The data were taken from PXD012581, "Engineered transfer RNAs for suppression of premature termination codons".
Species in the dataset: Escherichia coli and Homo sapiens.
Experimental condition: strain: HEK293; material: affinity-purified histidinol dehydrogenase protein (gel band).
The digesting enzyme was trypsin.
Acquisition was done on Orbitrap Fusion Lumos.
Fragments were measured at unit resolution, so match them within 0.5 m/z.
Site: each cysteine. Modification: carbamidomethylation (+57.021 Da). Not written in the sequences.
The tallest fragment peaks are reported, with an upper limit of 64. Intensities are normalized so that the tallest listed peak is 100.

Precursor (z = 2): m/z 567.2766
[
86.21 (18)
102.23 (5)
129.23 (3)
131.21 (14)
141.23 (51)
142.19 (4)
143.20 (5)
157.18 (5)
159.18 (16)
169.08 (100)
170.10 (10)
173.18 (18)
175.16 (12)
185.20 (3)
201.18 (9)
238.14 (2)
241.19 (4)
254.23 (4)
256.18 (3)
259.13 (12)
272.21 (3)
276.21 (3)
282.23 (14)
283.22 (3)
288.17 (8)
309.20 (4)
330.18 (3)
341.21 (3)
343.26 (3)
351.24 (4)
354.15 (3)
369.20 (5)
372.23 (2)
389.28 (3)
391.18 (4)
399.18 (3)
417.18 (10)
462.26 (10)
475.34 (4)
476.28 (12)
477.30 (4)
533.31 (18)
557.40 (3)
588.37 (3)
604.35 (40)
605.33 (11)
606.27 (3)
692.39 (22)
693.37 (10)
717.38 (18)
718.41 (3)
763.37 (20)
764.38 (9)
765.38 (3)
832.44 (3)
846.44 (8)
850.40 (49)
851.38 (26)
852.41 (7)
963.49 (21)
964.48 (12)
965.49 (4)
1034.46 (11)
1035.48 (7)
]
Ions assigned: 175.16 -> y1 +R | 391.18 -> y3 +SE | 462.26 -> y4 +A | 533.31 -> y5 +A | 604.35 -> y6 +A | 717.38 -> y7 +I | 846.44 -> y8 +E | 159.18 -> b2 +SA | 288.17 -> b3 +E | 417.18 -> b4 +E | 157.18 -> y1-H2O | 141.23 -> b2-H2O | 399.18 -> b4-H2O | 131.21 -> a2 | 389.28 -> a4 | 86.21 -> immonium L/I | 605.33 -> y6 13C | 718.41 -> y7 13C
Putative peptide: SAEEIAAASER
Est. probability: 99%
Other possibilities: none
Modified residues: none; Molecular formula: C45H76N14O20; Intensity explained: 35%; Backbone bonds with an ion: 8 of 10; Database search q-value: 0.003; Order not shown by the fragments: S1-A2, S9-E10